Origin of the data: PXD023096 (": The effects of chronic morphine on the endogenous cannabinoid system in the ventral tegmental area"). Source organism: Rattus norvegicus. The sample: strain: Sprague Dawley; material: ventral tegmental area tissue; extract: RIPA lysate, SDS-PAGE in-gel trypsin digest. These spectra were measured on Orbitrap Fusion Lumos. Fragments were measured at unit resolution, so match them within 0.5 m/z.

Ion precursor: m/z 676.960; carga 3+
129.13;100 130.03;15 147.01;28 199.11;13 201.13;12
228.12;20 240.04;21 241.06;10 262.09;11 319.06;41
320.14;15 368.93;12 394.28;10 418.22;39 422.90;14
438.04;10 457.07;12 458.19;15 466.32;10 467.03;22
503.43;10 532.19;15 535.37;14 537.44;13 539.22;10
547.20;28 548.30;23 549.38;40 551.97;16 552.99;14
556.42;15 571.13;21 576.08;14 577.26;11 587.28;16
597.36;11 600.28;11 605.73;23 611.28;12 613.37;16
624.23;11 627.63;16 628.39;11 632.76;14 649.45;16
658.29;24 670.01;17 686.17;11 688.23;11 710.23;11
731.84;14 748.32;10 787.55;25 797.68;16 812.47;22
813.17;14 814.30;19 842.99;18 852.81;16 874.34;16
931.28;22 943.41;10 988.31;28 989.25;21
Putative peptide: VKEKAEEEGGS(+79.97)EEEVGDK (confidence 0.99)
PTMs: phosphorylation on S11; Chemical formula: C79H130N21O39P; Intensity explained: 36%; Bond coverage: 8 of 17; Taxon: Rattus norvegicus; Neutral mass: 2027.858 Da; Order not shown by the fragments: V1-K2, E3-E7, G9-E13
Ions assigned: 129.13 = y1-H2O, 319.06 = y3, 418.22 = y4, 147.01 = y1, 547.20 = y5, 988.31 = y10-H3PO4, 931.28 = y9-H3PO4, 989.25 = y10-H3PO4 isotope, 228.12 = b2, 814.30 = b7, 874.34 = y8-H3PO4, 262.09 = y2, 688.23 = y13-H3PO4++, 466.32 = y9-H3PO4++, 539.22 = b5-NH3, 943.41 = b8